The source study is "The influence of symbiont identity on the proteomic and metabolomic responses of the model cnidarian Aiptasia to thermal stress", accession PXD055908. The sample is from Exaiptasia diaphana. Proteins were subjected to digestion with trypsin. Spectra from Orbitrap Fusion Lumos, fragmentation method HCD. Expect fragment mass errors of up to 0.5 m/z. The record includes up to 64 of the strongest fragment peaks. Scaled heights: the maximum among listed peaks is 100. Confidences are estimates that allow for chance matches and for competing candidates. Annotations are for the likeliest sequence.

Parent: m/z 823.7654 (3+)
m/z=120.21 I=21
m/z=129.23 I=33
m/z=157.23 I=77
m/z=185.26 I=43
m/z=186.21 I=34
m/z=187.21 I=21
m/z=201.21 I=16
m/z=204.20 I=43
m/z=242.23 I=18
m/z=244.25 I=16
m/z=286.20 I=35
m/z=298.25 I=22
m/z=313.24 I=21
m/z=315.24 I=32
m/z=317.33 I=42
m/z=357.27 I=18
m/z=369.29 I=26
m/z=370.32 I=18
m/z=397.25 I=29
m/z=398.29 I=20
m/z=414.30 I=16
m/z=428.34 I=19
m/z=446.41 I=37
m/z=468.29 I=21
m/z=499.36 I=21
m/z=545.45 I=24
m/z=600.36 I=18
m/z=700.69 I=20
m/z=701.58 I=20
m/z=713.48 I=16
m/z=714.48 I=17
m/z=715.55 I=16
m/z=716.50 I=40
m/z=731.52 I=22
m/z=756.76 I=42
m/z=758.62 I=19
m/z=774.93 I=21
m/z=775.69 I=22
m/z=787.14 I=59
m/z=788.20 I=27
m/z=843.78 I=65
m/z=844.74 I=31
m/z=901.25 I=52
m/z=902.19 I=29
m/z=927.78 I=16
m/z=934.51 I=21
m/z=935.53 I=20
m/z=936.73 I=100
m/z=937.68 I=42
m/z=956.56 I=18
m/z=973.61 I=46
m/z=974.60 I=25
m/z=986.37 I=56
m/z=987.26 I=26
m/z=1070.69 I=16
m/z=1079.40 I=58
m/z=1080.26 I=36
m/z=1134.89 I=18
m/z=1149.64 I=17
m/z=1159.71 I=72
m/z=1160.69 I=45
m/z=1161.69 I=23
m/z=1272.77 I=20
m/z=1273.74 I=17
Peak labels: 204.20 (y2), 317.33 (y3), 446.41 (y4), 545.45 (y5), 731.52 (y7), 973.61 (y10), 1159.71 (y12), 1272.77 (y13), 758.62 (y15++), 787.14 (y16++), 843.78 (y17++), 901.25 (y18++), 936.73 (y19++), 986.37 (y20++), 1079.40 (y22++), 185.26 (b2), 313.24 (b3), 499.36 (b5), 129.23 (y1-H2O), 428.34 (y4-H2O), 713.48 (y7-H2O), 714.48 (y7-NH3), 956.56 (y10-NH3), 927.78 (y19-H2O++), 157.23 (a2), 974.60 (y10 13C), 1160.69 (y12 13C), 1273.74 (y13 13C)
Proposed peptide: ALQGEVADLGDQLGEGGKSVVELGK
Estimated confidence: secure, 99%
Mods: none; Formula: C105H177N29O39; Share of listed intensity explained: 55%; Backbone bonds with an ion: 16 of 24; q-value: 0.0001; Residues whose order the peaks leave open: A1-L2, G4-E5, D11-Q12, G14-E15, G16-K18, S19-V20, G24-K25